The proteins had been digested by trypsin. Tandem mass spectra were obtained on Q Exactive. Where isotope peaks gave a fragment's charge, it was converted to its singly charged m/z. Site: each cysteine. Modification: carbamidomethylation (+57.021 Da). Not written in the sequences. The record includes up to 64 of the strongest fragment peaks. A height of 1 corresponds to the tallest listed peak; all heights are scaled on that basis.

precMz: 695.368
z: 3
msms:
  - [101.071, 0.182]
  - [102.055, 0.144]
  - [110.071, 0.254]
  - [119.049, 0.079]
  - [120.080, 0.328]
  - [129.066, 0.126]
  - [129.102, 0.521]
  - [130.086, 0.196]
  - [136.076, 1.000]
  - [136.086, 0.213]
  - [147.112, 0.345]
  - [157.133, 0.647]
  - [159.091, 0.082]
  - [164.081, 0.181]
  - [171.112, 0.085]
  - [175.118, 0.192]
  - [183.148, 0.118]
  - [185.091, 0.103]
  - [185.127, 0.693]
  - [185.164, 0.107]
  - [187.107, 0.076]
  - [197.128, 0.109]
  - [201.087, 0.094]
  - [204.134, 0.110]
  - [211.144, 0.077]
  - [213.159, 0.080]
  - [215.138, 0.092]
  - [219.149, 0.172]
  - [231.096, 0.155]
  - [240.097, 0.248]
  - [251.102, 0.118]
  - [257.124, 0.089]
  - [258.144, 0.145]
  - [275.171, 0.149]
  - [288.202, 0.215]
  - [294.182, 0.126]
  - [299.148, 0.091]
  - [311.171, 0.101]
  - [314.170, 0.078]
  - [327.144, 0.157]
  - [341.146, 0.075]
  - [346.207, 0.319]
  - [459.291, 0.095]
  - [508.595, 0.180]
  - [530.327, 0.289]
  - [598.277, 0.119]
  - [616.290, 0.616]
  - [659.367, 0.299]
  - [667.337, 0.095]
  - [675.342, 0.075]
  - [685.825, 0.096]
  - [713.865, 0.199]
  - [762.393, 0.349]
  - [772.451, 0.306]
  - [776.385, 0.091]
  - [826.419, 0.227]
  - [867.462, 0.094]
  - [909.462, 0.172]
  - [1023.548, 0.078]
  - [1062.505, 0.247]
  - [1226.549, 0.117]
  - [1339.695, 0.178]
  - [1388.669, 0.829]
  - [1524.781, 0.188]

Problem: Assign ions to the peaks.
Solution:
147.112: y(1) +K
275.171: y(2) +Q
346.207: y(3) +A
459.291: y(4) +L
530.327: y(5) +A
659.367: y(6) +E
772.451: y(7) +L
616.290: b(6)
826.419: b(8) +PL
129.102: y(1)-H2O
130.086: y(1)-NH3
258.144: y(2)-NH3
311.171: b(3)-H2O
598.277: b(6)-H2O
909.462: b(9)-H2O
314.170: internal LEA
101.071: Imm-Q
102.055: Imm-E

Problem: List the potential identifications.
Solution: KAESAEPLTEQQLEALAQK (confidence 99%)

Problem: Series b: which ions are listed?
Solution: b6 and b8.